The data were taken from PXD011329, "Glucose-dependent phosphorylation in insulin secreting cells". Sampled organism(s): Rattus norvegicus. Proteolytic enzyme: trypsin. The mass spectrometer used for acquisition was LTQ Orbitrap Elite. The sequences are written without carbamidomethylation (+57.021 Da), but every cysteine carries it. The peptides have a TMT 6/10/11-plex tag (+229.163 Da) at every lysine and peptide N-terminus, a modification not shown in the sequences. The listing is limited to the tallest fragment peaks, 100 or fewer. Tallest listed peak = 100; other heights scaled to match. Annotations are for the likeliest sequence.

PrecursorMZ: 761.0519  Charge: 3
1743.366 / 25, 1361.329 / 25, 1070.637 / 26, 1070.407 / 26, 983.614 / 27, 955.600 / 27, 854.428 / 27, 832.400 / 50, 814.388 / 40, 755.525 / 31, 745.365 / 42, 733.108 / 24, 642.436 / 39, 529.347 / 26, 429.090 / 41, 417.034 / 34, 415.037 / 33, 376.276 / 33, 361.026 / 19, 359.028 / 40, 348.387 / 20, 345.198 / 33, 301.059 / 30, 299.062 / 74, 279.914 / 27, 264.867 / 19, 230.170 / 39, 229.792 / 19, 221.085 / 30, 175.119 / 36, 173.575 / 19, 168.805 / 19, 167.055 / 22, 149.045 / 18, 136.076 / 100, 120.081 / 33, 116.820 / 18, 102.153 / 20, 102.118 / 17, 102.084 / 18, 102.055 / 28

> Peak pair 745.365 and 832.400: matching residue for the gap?
With a residue mass of 87.032, serine (S) matches the gap of 87.035.

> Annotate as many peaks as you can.
102.06,imm(E)
136.08,imm(Y)
175.12,y1
230.17,intact tag
345.20,b1
529.35,y4
642.44,y5
745.37,b5
755.53,y6
814.39,b6-H2O
832.40,b6
955.60,y8
1070.64,y9

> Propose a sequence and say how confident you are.
* DPTSDSYSEDAELLLQIR (very strong)